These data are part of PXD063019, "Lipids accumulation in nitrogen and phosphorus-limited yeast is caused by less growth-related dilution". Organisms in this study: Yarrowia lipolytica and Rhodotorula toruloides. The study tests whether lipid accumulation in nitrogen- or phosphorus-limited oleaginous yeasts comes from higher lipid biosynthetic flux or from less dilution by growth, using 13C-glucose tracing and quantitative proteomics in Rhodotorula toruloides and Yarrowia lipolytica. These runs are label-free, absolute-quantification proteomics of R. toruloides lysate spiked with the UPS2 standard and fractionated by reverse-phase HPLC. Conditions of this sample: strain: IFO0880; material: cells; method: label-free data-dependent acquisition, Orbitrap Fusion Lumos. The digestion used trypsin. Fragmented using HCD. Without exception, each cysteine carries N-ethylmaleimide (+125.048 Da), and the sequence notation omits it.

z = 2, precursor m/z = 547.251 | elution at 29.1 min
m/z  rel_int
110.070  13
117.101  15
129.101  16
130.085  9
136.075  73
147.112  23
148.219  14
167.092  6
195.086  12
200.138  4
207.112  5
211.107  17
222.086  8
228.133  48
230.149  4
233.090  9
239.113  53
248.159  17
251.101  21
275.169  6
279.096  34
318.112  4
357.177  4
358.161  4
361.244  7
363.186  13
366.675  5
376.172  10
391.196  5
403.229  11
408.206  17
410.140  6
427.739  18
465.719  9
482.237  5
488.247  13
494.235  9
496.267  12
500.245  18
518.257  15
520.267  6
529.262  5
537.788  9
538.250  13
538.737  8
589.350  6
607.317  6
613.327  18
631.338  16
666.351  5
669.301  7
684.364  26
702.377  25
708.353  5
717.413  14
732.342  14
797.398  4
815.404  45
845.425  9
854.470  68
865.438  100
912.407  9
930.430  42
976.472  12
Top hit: YDMALHTDK (confidence 0.95)
Modifications: none | Elemental formula: C47H72N12O16S | Explained intensity: 40% | Bonds covered: 7 of 8 | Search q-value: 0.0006 | Residues whose order the peaks leave open: T7-D8
Annotation: y1 147.112, y3 363.186, y4 500.245, y5 613.327, y6 684.364, y7 815.404, y7(2+) 408.206, y8 930.430, y8(2+) 465.719, b2 279.096, b3 410.140, y1-H2O 129.101, y1-NH3 130.085, y4-H2O 482.237, y6-H2O 666.351, y7-H2O 797.398, a2 251.101, precursor-H2O(2+) 538.250, precursor-NH3(2+) 538.737, internal-DMA 318.112, imm(H) 110.070, imm(Y) 136.075